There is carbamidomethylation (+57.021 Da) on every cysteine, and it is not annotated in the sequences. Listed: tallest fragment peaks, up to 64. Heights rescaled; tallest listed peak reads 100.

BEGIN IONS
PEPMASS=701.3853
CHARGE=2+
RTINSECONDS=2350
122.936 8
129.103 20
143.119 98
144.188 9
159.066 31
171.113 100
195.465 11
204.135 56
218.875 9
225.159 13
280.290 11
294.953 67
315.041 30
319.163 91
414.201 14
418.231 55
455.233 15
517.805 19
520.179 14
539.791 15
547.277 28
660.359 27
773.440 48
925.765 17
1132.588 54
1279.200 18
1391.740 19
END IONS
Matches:
  AVVGSNTIIEVN(deam)GK	99%
Modifications: deamidation on N12
Formula: C60H104N16O22
Theoretical neutral mass: 1400.7511 Da
Mass error: +3.5 ppm
Share of listed intensity explained: 64%
Backbone bonds with an ion: 8 of 13
From protein: Septin-7 (SEPTIN7, Q16181)
Organism: Homo sapiens
Observed mass: 1400.756 Da
Stretches of unproven order: A1-V2, G4-T7, G13-K14
Peak assignments:
m/z 129.103: y1-H2O+
m/z 143.119: a2+
m/z 171.113: b2+
m/z 204.135: y2+
m/z 319.163: y3+
m/z 418.231: y4+
m/z 547.277: y5+
m/z 660.359: y6+
m/z 773.440: y7+
m/z 1132.588: y11+

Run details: The biological material was derived from Homo sapiens. The spectra were recorded with HCD fragmentation.